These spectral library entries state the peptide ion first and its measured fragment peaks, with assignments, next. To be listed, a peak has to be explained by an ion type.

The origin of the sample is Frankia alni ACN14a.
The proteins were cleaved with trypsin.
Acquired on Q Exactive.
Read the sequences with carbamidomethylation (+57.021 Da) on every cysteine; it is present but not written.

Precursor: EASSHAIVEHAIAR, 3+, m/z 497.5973
[110.072,100](imm H) [112.087,6](imm R-NH3) [158.092,6](y1-NH3) [173.092,20](a2) [175.119,52](y1) [284.172,16](y5++) [322.187,8](internal HAI) [359.240,17](y3)
[409.218,7](internal SHAI) [430.279,35](y4) [491.590,18](precursor-H2O+++) [491.925,19](precursor-NH3+++) [558.817,10](y10++) [565.237,8](b6-H2O) [567.341,15](y5) [645.846,6](y12++)
[678.320,10](b7-H2O) [696.382,13](y6) [795.455,12](y7) [906.435,8](b9-H2O) [908.527,7](y8) [979.568,6](y9)
Match probability: 0.99

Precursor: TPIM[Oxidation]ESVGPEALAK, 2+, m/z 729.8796
[129.102,63](y1-H2O) [130.087,28](y1-NH3) [147.113,63](y1) [155.081,16](internal GP) [157.097,15](internal VG) [171.113,60](a2) [183.149,43](internal PI-CO) [199.108,66](b2)
[200.140,8](y2-H2O) [201.123,20](y2-NH3) [211.144,19](internal PI) [218.150,82](y2) [226.119,8](internal SVG-H2O) [227.102,17](internal PE) [244.129,18](internal SVG) [261.126,8](internal IM[Oxidation])
[277.085,17](internal M[Oxidation]E) [284.124,8](internal GPE) [294.181,20](b3-H2O) [298.139,15](internal PEA) [312.191,40](b3) [331.233,23](y3) [358.179,25](internal PIM[Oxidation]) [402.270,27](y4)
[459.228,29](b4) [487.222,19](internal PIM[Oxidation]E) [588.270,23](b5) [628.367,35](y6) [647.354,21](y13-CH4SO++) [657.289,15](b6-H2O) [675.303,17](b6) [679.357,48](y13++)
[685.389,100](y7) [697.878,27](precursor-CH4SO++) [720.880,16](precursor-H2O++) [756.360,16](b7-H2O) [784.464,31](y8) [831.387,22](b8) [871.489,62](y9) [982.511,8](y10-H2O)
[1000.533,68](y10) [1057.482,8](b10) [1083.568,62](y11-CH4SO) [1147.569,59](y11) [1196.647,15](y12-CH4SO) [1260.648,21](y12)
Match probability: 0.99

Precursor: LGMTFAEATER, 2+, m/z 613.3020
[86.097,100](imm L/I) [104.053,82](imm M) [120.081,28](imm F) [171.113,21](b2) [175.119,42](y1) [304.162,11](y2) [403.199,7](b4) [476.247,26](y4)
[605.288,30](y5) [676.326,67](y6) [823.395,61](y7) [924.443,54](y8) [1055.480,8](y9) [1112.505,26](y10)
Match probability: 0.90